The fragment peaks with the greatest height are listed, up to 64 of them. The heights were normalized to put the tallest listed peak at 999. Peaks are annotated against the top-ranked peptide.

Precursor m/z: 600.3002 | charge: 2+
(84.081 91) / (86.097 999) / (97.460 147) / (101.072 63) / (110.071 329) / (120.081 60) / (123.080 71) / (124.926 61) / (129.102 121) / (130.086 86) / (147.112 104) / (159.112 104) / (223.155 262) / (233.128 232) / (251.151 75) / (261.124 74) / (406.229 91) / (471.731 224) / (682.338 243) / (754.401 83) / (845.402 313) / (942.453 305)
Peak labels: 147.112 = y1, 406.229 = y4, 682.338 = y6, 845.402 = y7, 942.453 = y8, 471.731 = y8^2, 129.102 = y1-H2O, 130.086 = y1-NH3, 233.128 = int PY-CO, 261.124 = int PY, 84.081 = imm. K-NH3, 86.097 = imm. L/I, 120.081 = imm. F
Best match: GSIPYFETSAK
Est. probability: 0.99
Modified residues: none | Chemical formula: C55H82N12O18 | Calculated mass: 1198.5870 Da | Precursor mass error: -1.0 ppm | Intensity explained: 71% | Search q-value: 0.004 | From protein: GTP-binding protein YPTC5 (YPTC5, Q39573) | Protein positions: 150-160 | Organism: Chlamydomonas reinhardtii | Observed mass: 1198.586 Da | Stretches of unproven order: G1-I3, F6-E7, T8-A10

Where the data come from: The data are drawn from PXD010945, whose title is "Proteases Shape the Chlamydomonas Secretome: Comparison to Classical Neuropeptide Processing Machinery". The material is from Chlamydomonas reinhardtii. The sample: material: soluble secretome of mating gametes; extract: SDS-PAGE gel slice, tryptic digest. Digestion was done with trypsin. Note that the instrument was Orbitrap Fusion.